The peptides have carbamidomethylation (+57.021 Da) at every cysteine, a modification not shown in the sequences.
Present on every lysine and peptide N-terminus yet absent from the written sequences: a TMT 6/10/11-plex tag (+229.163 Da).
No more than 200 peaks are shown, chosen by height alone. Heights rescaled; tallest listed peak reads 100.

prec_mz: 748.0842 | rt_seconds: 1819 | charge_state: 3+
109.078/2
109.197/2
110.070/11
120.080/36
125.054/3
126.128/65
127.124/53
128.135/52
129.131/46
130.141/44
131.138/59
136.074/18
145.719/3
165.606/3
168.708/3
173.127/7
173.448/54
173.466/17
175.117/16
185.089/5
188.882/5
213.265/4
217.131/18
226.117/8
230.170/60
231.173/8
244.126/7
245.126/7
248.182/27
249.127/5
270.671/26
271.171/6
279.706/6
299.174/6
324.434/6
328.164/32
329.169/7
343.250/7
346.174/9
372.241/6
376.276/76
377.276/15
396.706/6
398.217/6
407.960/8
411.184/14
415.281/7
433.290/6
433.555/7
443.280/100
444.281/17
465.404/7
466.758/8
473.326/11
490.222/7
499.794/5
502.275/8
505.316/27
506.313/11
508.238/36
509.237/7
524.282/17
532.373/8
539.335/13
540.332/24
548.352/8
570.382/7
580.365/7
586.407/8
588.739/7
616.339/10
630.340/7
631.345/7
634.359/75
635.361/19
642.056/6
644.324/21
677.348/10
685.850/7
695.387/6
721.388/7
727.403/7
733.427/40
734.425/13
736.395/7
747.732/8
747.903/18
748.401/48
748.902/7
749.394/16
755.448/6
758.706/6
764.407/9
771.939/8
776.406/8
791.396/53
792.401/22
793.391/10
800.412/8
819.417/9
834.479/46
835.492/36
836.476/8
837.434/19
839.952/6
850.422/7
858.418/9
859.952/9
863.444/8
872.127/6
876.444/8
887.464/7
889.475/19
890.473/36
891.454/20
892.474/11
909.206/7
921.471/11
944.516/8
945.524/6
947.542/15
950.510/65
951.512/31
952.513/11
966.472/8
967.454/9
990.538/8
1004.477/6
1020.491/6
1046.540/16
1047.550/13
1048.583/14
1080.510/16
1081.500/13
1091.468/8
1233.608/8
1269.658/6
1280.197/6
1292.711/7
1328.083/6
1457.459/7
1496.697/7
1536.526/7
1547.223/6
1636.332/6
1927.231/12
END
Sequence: AAAPPPTDPFTLTVEEK (confidence 0.99)
PTMs: only the fixed ones
Elemental formula: C97[13C]8H166N20[15N]2O31
Theoretical neutral mass: 2241.2298 Da
Explained intensity: 47%
Bond coverage: 9 of 16
Observed mass: 2241.231 Da
Residues whose order the peaks leave open: A1-A2, P5-D8, P9-L12
Fragment assignments: imm F (120.080); tag reporter (126.128); tag reporter (127.124); tag reporter (128.135); tag reporter (129.131); tag reporter (130.141); tag reporter (131.138); cleaved tag (230.170); cleaved tag M+1 (231.173); internal PFT-H2O (328.164); internal PFT-H2O M+1 (329.169); internal PFT (346.174); b2 (372.241); y1 (376.276); y1 M+1 (377.276); internal PPTD (411.184); a3 (415.281); b3 (443.280); b3 M+1 (444.281); y2 (505.316); internal PPPTD (508.238); internal PPPTD M+1 (509.237); b4 (540.332); y3 (634.359); y3 M+1 (635.361); y4 (733.427); y4 M+1 (734.425); y5 (834.479); b8 (950.510); b8 M+1 (951.512); b8 M+2 (952.513)

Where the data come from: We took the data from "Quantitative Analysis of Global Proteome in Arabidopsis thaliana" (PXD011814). This sample is of Arabidopsis thaliana origin. Sample details: material: seedling. Protease for the digest: trypsin. Fragmentation: HCD; instrument: Q Exactive.